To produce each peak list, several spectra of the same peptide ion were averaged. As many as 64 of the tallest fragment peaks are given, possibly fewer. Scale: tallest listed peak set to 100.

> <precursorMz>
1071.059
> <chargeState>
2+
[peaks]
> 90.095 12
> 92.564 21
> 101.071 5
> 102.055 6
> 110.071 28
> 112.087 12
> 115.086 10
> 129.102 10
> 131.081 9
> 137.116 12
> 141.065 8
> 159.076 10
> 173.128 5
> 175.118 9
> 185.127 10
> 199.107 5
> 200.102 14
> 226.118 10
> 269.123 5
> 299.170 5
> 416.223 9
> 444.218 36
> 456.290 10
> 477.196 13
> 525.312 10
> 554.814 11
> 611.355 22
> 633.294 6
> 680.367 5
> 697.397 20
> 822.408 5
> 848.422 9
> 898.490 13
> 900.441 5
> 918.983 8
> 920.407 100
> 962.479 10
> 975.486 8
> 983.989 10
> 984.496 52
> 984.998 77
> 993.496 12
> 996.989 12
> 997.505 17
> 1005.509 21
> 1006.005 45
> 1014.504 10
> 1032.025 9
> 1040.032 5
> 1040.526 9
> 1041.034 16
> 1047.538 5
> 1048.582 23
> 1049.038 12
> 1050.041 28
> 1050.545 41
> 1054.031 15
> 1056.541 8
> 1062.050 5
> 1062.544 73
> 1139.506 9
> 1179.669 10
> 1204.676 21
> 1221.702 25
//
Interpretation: SAERPTYDAPTVRPGSPARL (confidence 0.90)
Mods: none
Elemental formula: C92H149N29O30
Monoisotopic mass: 2140.1025 Da
Share of listed intensity explained: 46%
Protein match: HTH-type transcriptional regulator MetR (metR, P0A9F9)
Species: Escherichia coli
Residues whose order the peaks leave open: S1-A2, E3-R4, P5-D8, A9-R13, P14-S16, P17-R19
Marked peaks: E immonium (102.055); R-NH3 immonium (112.087); a2+ (131.081); b2-H2O+ (141.065); b2+ (159.076); a4+ (416.223); b4+ (444.218); y4+ (456.290); int. PTYD (477.196); y5-H2O+ (525.312); y12++ (611.355); y7-NH3+ (680.367); y7+ (697.397); b8+ (920.407); b19-NH3++ (996.989); b19-NH3++ isotope (997.505); b19++ (1005.509); b19++ isotope (1006.005); precursor-H2O++ (1062.050); precursor-NH3++ (1062.544); y12-NH3+ (1204.676); y12+ (1221.702)

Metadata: Source species: Escherichia coli. The fragments were produced by HCD.